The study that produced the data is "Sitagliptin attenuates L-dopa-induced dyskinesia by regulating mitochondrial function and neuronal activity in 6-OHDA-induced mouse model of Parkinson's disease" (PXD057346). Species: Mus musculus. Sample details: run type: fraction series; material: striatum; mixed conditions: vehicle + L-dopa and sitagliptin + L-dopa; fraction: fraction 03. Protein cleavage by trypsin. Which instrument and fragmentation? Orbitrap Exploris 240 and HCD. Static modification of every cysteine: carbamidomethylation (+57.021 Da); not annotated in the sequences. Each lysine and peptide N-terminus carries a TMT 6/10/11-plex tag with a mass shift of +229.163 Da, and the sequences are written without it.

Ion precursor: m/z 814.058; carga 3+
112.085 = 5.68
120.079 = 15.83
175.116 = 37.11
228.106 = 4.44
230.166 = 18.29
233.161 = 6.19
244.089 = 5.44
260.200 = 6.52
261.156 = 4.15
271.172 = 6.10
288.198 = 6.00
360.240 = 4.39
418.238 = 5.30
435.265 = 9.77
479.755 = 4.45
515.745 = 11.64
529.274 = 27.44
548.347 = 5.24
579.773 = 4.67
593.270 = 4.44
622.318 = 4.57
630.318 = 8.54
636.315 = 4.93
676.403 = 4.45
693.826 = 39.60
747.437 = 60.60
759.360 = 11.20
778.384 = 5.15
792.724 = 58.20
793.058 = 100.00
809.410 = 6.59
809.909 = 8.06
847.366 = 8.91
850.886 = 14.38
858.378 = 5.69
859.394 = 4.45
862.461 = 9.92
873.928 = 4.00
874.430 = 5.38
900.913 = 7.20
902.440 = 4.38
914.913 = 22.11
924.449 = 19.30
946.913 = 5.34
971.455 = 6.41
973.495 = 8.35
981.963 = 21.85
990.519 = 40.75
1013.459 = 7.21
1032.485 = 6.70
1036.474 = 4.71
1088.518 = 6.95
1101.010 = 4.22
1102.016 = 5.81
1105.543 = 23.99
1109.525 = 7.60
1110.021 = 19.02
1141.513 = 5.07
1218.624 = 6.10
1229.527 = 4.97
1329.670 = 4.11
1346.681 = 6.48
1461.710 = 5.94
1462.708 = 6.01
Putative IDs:
#1 M(ox)TDTERDQIDQDAQIFIR (99%)
Elemental formula: C99[13C]4H167N28[15N]O37S
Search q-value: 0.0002
Order taken from the database: none
What each peak is: imm R-NH3 112.085 | imm F 120.079 | y1 175.116 | intact tag 230.166 | internal-IF-CO 233.161 | internal-DQ 244.089 | internal-IF 261.156 | y2-NH3 271.172 | y2 288.198 | y3-NH3 418.238 | y3 435.265 | b3-CH4SO 529.274 | y4 548.347 | b3 593.270 | b4-CH4SO 630.318 | y5 676.403 | y6 747.437 | b5-CH4SO 759.360 | precursor-CH4SO 3+ 792.724 | precursor-CH4SO 3+ iso1 793.058 | y13 2+ 809.410 | y13 2+ iso1 809.909 | b12 2+ 847.366 | y7 862.461 | y14 2+ 873.928 | y14 2+ iso1 874.430 | y15 2+ 924.449 | b14 2+ 946.913 | y8-NH3 973.495 | y16 2+ 981.963 | y8 990.519 | y17 2+ 1032.485 | y9-NH3 1088.518 | y9 1105.543 | y10 1218.624 | y11 1346.681 | y12 1461.710 | y12 iso1 1462.708